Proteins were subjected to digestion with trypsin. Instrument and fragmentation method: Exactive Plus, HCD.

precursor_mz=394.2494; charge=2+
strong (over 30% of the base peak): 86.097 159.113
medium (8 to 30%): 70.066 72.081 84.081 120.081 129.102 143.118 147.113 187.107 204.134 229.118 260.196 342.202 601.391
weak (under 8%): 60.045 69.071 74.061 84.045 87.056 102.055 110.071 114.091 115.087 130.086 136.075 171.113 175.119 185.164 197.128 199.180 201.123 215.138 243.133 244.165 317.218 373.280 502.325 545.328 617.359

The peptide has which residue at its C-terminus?
That is lysine (K).

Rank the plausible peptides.
SVVELLK
Conf.: confident

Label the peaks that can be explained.
147.11 [y1]; 260.20 [y2]; 373.28 [y3]; 502.33 [y4]; 601.39 [y5]; 187.11 [b2]; 129.10 [y1-H2O]; 130.09 [y1-NH3]; 60.05 [a1]; 159.11 [a2]; 201.12 [VE-CO internal]; 215.14 [EL-CO internal]; 229.12 [VE internal]; 243.13 [EL internal]; 342.20 [VEL internal]; 72.08 [immonium V]; 84.05 [immonium E-H2O]; 84.08 [immonium K-NH3]; 86.10 [immonium L/I]; 102.06 [immonium E]